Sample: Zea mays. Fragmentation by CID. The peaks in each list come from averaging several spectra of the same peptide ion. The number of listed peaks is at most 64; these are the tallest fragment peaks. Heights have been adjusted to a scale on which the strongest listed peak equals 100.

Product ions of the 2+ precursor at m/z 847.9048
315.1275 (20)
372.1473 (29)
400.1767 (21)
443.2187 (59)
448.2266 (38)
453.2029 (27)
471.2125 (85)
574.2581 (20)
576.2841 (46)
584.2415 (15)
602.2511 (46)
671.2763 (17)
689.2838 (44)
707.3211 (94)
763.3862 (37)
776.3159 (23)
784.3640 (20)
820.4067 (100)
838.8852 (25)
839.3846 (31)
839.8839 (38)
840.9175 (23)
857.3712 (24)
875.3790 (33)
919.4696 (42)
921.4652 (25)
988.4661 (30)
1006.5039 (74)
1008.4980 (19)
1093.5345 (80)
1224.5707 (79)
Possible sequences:
* AGGEGVMSSVIMQC[Carbamidomethyl]LR, probability 0.99
Mods: carbamidomethylation on C14
Ions assigned: 315.1275 = b4 | 372.1473 = b5 | 443.2187 = a6 | 448.2266 = y3 | 453.2029 = b6-H2O | 471.2125 = b6 | 574.2581 = a7 | 576.2841 = y4 | 584.2415 = b7-H2O | 602.2511 = b7 | 671.2763 = b8-H2O | 689.2838 = b8 | 707.3211 = y5 | 776.3159 = b9 | 820.4067 = y6 | 838.8852 = precursor-H2O++ | 839.3846 = precursor-NH3++ | 839.8839 = precursor-NH3++ iso1 | 857.3712 = b10-H2O | 875.3790 = b10 | 919.4696 = y7 | 988.4661 = b11 | 1006.5039 = y8 | 1093.5345 = y9 | 1224.5707 = y10